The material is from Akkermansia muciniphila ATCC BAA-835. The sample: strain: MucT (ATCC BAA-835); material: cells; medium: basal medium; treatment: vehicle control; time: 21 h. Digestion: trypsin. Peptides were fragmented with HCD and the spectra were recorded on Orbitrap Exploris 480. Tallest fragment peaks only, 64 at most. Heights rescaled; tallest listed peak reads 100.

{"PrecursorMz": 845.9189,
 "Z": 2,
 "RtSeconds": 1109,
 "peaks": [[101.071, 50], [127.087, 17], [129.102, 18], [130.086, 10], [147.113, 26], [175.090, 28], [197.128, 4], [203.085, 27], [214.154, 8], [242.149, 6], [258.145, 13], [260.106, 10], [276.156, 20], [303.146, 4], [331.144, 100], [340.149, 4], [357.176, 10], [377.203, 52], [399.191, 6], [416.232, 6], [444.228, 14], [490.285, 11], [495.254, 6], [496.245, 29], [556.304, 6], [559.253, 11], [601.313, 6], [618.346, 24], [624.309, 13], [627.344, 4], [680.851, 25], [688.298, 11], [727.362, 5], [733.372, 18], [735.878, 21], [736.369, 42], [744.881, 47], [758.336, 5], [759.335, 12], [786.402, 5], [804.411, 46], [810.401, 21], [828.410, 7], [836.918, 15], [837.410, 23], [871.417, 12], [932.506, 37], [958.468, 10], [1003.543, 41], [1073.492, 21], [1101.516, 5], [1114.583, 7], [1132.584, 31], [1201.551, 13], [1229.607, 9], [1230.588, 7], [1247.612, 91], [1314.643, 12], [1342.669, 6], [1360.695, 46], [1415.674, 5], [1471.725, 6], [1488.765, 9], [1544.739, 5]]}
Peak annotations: immonium Q = 101.07, y1-H2O = 129.10, y1-NH3 = 130.09, y1 = 147.11, a2 = 175.09, b2 = 203.09, internal-QI-CO = 214.15, internal-QI = 242.15, y2-H2O = 258.15, internal-MQ = 260.11, y2 = 276.16, a3 = 303.15, b3 = 331.14, internal-QID = 357.18, y3 = 377.20, a4 = 416.23, b4 = 444.23, y4 = 490.29, b5 = 559.25, y5-NH3 = 601.31, y5 = 618.35, y11++ = 624.31, y12++ = 680.85, b6 = 688.30, y6 = 733.37, y13-H2O++ = 735.88, y13-NH3++ = 736.37, y13++ = 744.88, b7 = 759.34, y7-H2O = 786.40, y7 = 804.41, y14++ = 810.40, parent-H2O++ = 836.92, parent-NH3++ = 837.41, y8 = 932.51, b9 = 958.47, y9 = 1003.54, b10 = 1073.49, y10-H2O = 1114.58, y10 = 1132.58, b11 = 1201.55, y11-H2O = 1229.61, y11-NH3 = 1230.59, y11 = 1247.61, b12 = 1314.64, y12 = 1360.70, b13 = 1415.67, y13-NH3 = 1471.73, y13 = 1488.77, b14 = 1544.74
Plausible peptides:
1. AMQIDEAKADQITEK (secure)
Modified residues: none
Chemical formula: C70H119N19O27S
Bonds covered: 14 of 14
Protein's organism: Akkermansia muciniphila
Neutral mass: 1689.823 Da
Order taken from the database: none